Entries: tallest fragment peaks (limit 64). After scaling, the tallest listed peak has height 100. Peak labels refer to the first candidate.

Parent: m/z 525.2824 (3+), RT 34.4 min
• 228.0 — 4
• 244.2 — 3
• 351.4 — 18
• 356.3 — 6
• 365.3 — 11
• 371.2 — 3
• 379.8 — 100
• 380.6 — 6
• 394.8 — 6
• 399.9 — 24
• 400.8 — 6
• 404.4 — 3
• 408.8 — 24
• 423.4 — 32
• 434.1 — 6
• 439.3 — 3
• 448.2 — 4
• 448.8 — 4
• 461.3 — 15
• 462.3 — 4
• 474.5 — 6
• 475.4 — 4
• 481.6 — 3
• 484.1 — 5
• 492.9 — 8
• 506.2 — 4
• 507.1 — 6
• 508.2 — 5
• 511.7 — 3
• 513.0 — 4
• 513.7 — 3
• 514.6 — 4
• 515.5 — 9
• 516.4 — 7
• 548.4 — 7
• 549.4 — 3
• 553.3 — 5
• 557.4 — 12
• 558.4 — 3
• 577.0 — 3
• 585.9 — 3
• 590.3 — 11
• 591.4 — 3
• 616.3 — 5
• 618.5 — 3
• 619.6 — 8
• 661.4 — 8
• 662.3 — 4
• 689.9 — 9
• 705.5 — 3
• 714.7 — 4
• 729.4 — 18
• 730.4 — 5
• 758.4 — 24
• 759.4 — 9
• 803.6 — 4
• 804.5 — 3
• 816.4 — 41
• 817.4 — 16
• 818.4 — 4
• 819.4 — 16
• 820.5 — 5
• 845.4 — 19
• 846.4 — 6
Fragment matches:
461.3 → y4+
590.3 → y5+
661.4 → y6+
758.4 → y7+
379.8 → y7++
845.4 → y8+
423.4 → y8++
616.3 → b5+
729.4 → b6+
365.3 → b6++
816.4 → b7+
408.8 → b7++
492.9 → b9++
557.4 → b10++
399.9 → b7-H2O++
462.3 → y4+ 13C
591.4 → y5+ 13C
662.3 → y6+ 13C
730.4 → b6+ 13C
759.4 → y7+ 13C
817.4 → b7+ 13C
846.4 → y8+ 13C
Peptide: MRLNTLSPAEGSK(ac)K - very likely
Modifications: acetylation on K13 | Precursor mass error: -2.5 ppm | Backbone bonds with an ion: 6 of 13

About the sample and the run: Protein digestion was performed with trypsin. Instrument: LTQ Orbitrap Elite, CID. Fragment masses are of low resolution, good to about 0.5 m/z.